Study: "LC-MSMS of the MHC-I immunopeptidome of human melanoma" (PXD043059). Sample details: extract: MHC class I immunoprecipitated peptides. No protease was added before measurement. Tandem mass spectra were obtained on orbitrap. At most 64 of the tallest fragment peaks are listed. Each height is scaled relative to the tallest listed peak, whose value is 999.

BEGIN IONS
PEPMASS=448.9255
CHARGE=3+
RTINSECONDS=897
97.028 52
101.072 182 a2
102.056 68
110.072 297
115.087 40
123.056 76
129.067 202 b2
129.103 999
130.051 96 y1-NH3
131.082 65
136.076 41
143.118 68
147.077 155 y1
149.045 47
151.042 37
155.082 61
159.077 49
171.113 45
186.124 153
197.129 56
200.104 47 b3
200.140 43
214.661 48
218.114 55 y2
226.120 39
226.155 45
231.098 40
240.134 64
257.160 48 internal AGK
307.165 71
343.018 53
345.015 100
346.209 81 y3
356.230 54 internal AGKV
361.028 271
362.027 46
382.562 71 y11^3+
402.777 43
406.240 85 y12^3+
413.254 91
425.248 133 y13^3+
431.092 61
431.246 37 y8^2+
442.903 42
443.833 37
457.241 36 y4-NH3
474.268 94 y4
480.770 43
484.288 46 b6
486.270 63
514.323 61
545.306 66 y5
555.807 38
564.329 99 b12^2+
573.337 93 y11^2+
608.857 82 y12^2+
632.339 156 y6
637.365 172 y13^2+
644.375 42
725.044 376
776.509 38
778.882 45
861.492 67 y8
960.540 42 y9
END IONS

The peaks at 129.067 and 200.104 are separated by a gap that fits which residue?
Gap: 71.037 | Match: alanine (A) | Residue mass: 71.037

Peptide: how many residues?
It has 14 residues.

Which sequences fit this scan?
{"AGAGKVTKSAQKAQ": "99%"}